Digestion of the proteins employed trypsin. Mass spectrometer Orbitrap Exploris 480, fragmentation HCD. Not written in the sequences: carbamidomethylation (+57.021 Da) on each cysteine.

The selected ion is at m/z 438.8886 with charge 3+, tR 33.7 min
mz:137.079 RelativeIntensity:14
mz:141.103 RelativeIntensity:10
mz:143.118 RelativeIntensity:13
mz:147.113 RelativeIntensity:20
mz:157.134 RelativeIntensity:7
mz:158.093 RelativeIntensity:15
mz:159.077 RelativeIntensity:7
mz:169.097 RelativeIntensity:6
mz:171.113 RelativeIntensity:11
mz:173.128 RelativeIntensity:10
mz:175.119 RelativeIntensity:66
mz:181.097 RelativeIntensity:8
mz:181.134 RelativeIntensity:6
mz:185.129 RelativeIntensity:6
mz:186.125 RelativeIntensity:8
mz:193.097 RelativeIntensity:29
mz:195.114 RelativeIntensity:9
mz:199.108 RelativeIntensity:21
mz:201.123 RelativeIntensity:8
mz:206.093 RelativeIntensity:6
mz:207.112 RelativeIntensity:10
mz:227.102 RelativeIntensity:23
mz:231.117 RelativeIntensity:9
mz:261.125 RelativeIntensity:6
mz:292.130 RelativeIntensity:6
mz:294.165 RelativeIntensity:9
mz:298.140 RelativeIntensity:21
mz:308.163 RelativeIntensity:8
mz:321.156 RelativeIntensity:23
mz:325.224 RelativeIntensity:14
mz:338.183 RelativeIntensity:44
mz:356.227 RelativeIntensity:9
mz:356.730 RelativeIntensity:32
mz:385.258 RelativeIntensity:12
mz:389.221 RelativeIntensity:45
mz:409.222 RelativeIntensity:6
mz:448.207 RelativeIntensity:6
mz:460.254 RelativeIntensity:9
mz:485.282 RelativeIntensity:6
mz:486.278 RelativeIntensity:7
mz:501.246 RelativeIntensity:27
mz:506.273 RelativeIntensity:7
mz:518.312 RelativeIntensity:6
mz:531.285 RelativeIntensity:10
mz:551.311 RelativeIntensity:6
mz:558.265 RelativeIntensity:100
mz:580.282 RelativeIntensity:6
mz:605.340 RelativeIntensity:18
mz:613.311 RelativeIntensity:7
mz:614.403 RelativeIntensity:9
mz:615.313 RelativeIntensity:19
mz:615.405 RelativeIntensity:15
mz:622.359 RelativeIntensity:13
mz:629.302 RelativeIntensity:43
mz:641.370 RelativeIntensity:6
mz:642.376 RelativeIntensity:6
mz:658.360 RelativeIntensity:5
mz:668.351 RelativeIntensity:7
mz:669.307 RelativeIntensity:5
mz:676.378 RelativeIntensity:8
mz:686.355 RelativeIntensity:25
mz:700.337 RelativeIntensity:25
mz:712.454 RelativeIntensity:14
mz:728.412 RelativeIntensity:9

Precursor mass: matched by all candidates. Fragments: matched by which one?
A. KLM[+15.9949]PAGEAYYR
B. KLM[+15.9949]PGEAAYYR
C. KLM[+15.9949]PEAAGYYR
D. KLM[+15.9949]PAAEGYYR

KLM[+15.9949]PEAAGYYR, option C.

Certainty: 0.99
Marked peaks: 175.119 [y1], 338.183 [y2], 501.246 [y3], 558.265 [y4], 629.302 [y5], 700.337 [y6], 389.221 [b3], 195.114 [b3^2+], 486.278 [b4], 615.313 [b5], 308.163 [b5^2+], 686.355 [b6], 158.093 [y1-NH3], 321.156 [y2-NH3], 325.224 [b3-CH4SO], 622.359 [b6-CH4SO], 668.351 [b6-H2O], 658.360 [a6], 199.108 [int PE-CO], 227.102 [int PE], 261.125 [int LM[+15.9949]], 292.130 [int AGY], 298.140 [int PEA]